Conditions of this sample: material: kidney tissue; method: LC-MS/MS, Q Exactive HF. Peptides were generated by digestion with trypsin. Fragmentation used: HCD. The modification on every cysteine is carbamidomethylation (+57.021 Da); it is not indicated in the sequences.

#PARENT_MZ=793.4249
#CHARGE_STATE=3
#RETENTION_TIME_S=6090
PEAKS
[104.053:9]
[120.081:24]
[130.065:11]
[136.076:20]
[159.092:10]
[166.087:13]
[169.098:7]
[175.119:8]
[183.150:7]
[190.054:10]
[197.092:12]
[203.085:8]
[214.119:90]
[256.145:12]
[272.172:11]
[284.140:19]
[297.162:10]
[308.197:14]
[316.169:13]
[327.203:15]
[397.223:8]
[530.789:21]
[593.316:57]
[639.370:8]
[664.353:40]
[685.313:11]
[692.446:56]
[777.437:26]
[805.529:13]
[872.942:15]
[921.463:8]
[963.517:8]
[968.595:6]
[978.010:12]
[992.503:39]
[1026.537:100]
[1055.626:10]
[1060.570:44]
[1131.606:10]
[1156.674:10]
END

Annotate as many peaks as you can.
175.12 -> y1 +R; 272.17 -> y2 +P; 593.32 -> y5 +PSH; 297.16 -> y5²⁺; 664.35 -> y6 +A; 777.44 -> y7 +L; 963.52 -> y8 +W; 1060.57 -> y9 +P; 530.79 -> y9²⁺; 1131.61 -> y10 +A; 872.94 -> y15²⁺; 978.01 -> y17²⁺ +PL; 1026.54 -> y18²⁺ +P; 214.12 -> b2 +VN; 327.20 -> b3 +L; 197.09 -> b2-NH3; 169.10 -> internal AP; 256.15 -> internal PW-CO; 284.14 -> internal PW; 308.20 -> internal LPP; 397.22 -> internal PWL; 685.31 -> internal PLCGWA; 159.09 -> imm W

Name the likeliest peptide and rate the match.
VNLPPLPLCGWAPWLAPSHPR
How sure: high

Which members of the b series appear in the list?
b2 and b3.

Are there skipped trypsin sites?
No missed sites.

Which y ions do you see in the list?
y1, y2, y5, y6, y7, y8, y9, y10, y15, y17 and y18.